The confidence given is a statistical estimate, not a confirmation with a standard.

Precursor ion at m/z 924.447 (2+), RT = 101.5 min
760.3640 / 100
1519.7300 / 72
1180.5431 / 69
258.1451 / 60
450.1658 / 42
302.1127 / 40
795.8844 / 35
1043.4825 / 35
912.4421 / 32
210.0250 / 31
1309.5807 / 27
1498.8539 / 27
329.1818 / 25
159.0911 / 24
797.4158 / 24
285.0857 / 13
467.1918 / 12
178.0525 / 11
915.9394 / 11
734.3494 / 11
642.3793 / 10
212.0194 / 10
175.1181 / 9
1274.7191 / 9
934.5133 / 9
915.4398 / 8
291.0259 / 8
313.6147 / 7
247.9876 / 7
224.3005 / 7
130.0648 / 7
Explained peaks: 175.1181 y1, 797.4158 y7, 912.4421 y8, 1043.4825 y9, 1180.5431 y10, 1309.5807 y11, 1519.7300 y13, 760.3640 y13++, 795.8844 y14++, 258.1451 b3, 329.1818 b4, 734.3494 b14-H2O++, 915.4398 prec-H2O++, 915.9394 prec-NH3++
Candidates, best first:
  SGIAPIEHMDLSAYSTR (strong, 90%)
Formula: C79H126N22O27S
Protein's organism: Pseudomonas aeruginosa
Precursor neutral mass: 1846.879 Da
Residues the ladder does not order: S1-I3, P5-I6, L11-T16

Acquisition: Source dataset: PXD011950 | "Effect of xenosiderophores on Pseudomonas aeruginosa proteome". Sample origin: Pseudomonas aeruginosa PAO1. The sample: strain: PAO1; material: cell lysate; medium: iron-starvation medium. Digestion enzyme: trypsin. The mass spectrometer was Q Exactive.